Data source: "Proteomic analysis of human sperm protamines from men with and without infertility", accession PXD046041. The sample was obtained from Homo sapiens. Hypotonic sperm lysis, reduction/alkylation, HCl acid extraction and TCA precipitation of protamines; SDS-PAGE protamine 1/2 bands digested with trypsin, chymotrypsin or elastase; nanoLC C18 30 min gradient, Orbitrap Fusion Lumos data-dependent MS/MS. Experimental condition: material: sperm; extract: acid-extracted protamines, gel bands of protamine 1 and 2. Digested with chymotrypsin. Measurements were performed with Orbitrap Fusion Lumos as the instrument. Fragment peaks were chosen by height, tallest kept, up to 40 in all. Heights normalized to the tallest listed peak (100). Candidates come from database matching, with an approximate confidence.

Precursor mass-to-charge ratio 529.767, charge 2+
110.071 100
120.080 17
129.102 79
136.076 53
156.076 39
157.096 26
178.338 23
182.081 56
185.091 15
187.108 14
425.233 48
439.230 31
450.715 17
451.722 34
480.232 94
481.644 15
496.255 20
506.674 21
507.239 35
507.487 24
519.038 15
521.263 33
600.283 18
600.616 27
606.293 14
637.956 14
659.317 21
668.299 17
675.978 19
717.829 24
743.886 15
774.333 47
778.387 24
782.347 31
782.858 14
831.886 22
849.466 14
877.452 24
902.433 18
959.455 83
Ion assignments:
y(8)(2+) 480.23
y(8) 959.46
a(2) 129.10
y(1) 182.08
Y immonium 136.08
y(6) 774.33
y(7)(2+) 451.72
b(8)(2+) 439.23
b(2) 157.10
b(8) 877.45
y(5) 659.32
y(7) 902.43
F immonium 120.08
Match: VGKDRSSFY, near certain
Modified residues: none; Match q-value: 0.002; Protein: Profilin-1 (PFN1, P07737); Protein's organism: Homo sapiens; Neutral mass: 1057.519 Da; Order not fixed by the main ion series: R5-F8